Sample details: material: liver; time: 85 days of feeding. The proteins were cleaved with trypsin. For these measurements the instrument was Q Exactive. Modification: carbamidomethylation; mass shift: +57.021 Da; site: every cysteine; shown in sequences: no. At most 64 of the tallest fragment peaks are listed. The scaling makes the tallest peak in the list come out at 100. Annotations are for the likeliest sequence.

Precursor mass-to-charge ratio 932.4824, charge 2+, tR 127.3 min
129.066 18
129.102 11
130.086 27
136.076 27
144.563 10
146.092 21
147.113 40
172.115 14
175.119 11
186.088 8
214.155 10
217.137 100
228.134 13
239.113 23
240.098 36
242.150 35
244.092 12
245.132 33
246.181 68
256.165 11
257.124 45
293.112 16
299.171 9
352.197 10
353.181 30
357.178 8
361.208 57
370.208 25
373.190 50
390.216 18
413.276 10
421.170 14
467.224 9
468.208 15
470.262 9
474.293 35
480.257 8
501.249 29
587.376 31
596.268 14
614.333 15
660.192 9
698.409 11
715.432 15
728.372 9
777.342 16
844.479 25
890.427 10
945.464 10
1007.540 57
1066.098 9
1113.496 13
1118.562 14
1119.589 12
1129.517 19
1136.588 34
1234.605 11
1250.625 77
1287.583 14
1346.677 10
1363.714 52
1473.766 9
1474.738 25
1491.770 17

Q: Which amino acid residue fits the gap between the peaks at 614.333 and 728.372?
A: The residue matching the gap of 114.039 is asparagine (N), residue mass 114.043.

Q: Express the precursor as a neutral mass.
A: 1862.950 Da. Working: subtract the proton mass 1.00728 from the m/z, then multiply by 2.

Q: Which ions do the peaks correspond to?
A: y1-H2O (129.10), y1-NH3 (130.09), imm. Y (136.08), y1 (147.11), int(LQ-CO) (214.16), a2 (217.14), int(LN) (228.13), int(LQ) (242.15), int(NE) (244.09), b2 (245.13), y2 (246.18), int(QQ) (257.12), int(EY) (293.11), int(LNE) (357.18), y3 (361.21), int(LQQ) (370.21), b3 (373.19), int(YEQ) (421.17), int(QLLD) (470.26), y4 (474.29), b4 (501.25), y5 (587.38), b5 (614.33), y6-NH3 (698.41), y6 (715.43), b6 (728.37), y7 (844.48), y8 (1007.54), y9-H2O (1118.56), y9 (1136.59), y10 (1250.63), y11-NH3 (1346.68), y11 (1363.71), y12-H2O (1473.77), y12-NH3 (1474.74), y12 (1491.77)

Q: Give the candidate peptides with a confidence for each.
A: MLQQLNEYEQLLDVK
Probability correct: 99%
Alternative assignments: none in contention

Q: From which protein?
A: Lamin B1 (lmnb1, A0A8P4JWV4), residues 350 to 364.

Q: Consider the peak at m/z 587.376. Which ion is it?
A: m/z 587.376 corresponds to y5, i.e. the last 5 residues (LLDVK), charge 1+.

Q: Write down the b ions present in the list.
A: b2, b3, b4, b5 and b6.

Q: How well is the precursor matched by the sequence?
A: The calculated m/z is 932.4797, so the error is +2.9 ppm.